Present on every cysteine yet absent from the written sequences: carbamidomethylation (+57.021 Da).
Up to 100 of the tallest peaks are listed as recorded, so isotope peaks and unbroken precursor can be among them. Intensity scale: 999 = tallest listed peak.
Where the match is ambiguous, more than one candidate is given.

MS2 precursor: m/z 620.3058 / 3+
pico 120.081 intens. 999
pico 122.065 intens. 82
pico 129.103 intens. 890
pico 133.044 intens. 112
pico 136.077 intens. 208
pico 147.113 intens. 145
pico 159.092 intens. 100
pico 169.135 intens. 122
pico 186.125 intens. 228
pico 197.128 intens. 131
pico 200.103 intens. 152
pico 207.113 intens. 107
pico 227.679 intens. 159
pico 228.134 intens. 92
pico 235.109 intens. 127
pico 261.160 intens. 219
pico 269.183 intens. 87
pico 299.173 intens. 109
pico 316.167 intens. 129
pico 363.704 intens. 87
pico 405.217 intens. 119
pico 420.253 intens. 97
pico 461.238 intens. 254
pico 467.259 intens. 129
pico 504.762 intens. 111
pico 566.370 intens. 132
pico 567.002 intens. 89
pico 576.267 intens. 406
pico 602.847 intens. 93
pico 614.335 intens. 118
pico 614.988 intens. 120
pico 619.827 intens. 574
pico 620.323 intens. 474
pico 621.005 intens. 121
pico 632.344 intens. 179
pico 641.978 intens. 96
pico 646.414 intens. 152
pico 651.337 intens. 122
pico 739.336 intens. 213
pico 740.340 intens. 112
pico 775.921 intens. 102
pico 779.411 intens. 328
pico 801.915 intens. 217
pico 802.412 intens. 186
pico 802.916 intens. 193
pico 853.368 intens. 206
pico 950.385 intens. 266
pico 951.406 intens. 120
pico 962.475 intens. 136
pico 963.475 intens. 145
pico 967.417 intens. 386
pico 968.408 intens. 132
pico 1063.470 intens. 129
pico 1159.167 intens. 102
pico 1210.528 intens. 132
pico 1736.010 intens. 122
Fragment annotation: 147.113 (y1), 261.160 (y2), 461.238 (y4), 576.267 (y5), 739.336 (y6), 853.368 (y7), 967.417 (y8), 235.109 (b2), 405.217 (b4), 632.344 (b6), 779.411 (b7), 129.103 (y1-H2O), 950.385 (y8-NH3), 1063.470 (y9-NH3), 1210.528 (y10-NH3), 316.167 (b3-H2O), 614.335 (b6-H2O), 207.113 (a2), 200.103 (AQ internal), 228.134 (QV internal), 299.173 (VAQ internal), 120.081 (imm. F), 136.077 (imm. Y), 740.340 (y6 13C)
Peptide call: FSVAQVFLNNYDAENK
Estimated probability: 99%
Formula: C84H123N21O27
Theoretical neutral mass: 1857.8897 Da
Error: +3.1 ppm
Explained intensity: 55%
Bonds covered: 11 of 15
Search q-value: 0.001
Measured neutral mass: 1857.896 Da
Cleavage: one end was not made by the enzyme
Stretches of unproven order: F1-S2, V3-A4, Q5-V6, A13-E14

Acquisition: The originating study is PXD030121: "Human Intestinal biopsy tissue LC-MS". The material is from Homo sapiens. Sample details: material: colon biopsy tissue; clinical group: severe ulcerative colitis; treatment: none (no infliximab history). The protease here was trypsin. The instrument was Orbitrap Exploris 480, and the fragmentation method was HCD.